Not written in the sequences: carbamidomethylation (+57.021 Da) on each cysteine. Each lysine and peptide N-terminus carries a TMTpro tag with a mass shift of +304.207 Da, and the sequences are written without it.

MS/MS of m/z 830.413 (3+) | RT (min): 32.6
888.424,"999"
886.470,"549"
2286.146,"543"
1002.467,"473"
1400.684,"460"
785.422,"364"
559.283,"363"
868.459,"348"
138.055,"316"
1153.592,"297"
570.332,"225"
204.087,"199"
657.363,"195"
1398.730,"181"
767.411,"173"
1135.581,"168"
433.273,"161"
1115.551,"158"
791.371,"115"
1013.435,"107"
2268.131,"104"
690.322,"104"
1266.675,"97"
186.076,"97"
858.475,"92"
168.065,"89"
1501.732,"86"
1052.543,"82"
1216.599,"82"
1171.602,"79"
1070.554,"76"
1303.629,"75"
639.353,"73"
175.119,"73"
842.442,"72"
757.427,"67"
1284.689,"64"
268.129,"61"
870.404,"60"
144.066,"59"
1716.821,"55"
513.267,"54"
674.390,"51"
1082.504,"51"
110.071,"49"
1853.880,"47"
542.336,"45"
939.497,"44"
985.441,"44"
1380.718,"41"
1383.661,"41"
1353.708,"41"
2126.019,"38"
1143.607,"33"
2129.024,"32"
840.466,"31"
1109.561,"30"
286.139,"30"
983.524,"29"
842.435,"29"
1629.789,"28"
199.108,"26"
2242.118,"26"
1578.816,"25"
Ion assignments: y1 +R = 175.12, y5 = 559.28, y6 +M = 690.32, y7 +T = 791.37, y8 +P = 888.42, y9 +N = 1002.47, y10 +L = 1115.55, y11 +T = 1216.60, y12 +S = 1303.63, y13 +P = 1400.68, y14 +T = 1501.73, y15 +Q = 1629.79, y16 +S = 1716.82, y17 +H = 1853.88, b1 +Q = 433.27, b2 +H = 570.33, b3 +S = 657.36, b4 +Q = 785.42, b5 +T = 886.47, b6 +P = 983.52, b7 +S = 1070.55, b8 +T = 1171.60, b9 +L = 1284.69, b10 +N = 1398.73, y9-NH3 = 985.44, y13-NH3 = 1383.66, b3-H2O = 639.35, b4-H2O = 767.41, b5-H2O = 868.46, b7-H2O = 1052.54, b8-H2O = 1153.59, b9-H2O = 1266.68, b10-H2O = 1380.72, b12-H2O = 1578.82, a2 = 542.34, a4 = 757.43, a5 = 858.48, a8 = 1143.61, HexNAc fragment oxonium = 138.06, HexNAc fragment oxonium = 144.07, HexNAc-2H2O oxonium = 168.07, HexNAc-H2O oxonium = 186.08, HexNAc oxonium = 204.09, Y0 = 2286.15, TP internal = 199.11, TPS-H2O internal = 268.13, TPS internal = 286.14, PSTLN internal = 513.27, imm H = 110.07
Leading candidate: QHSQTPSTLNPTMPASER plus O-linked sugar of composition HexNAc1 (+203.079 Da), site not determined [strong, 90%]

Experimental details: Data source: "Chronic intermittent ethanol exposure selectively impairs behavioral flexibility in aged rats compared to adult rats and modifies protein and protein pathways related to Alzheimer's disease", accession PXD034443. Material from Rattus norvegicus was analysed. Protein digestion was performed with trypsin. Recorded on Q Exactive HF.